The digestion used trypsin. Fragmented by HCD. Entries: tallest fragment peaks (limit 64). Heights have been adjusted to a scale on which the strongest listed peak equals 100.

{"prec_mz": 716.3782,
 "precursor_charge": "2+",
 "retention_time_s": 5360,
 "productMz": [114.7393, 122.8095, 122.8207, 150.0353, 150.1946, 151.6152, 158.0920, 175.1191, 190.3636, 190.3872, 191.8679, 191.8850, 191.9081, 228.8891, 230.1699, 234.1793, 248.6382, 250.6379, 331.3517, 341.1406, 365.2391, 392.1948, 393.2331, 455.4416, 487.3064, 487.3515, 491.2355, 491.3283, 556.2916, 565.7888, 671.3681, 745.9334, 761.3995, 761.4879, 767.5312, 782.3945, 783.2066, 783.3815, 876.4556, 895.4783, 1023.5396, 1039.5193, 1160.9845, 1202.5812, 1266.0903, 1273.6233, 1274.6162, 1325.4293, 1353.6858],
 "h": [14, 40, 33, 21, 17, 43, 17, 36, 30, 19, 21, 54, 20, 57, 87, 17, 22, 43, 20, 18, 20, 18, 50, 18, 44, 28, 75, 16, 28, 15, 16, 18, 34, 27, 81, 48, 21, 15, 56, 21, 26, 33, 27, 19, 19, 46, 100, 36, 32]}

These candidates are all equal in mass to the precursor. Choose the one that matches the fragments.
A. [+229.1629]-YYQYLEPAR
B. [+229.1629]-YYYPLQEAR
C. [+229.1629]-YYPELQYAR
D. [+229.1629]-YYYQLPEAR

C, that is, [+229.1629]-YYPELQYAR.

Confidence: very high
Ions assigned: 175.1191 (y1 +R) | 876.4556 (y7) | 1039.5193 (y8 +Y) | 393.2331 (b1 +[+229.1629]-Y) | 556.2916 (b2 +Y) | 782.3945 (b4 +PE) | 895.4783 (b5 +L) | 1023.5396 (b6 +Q) | 158.0920 (y1-NH3) | 392.1948 (y3-NH3) | 761.3995 (y6-H2O) | 365.2391 (a1) | 230.1699 (tag ion)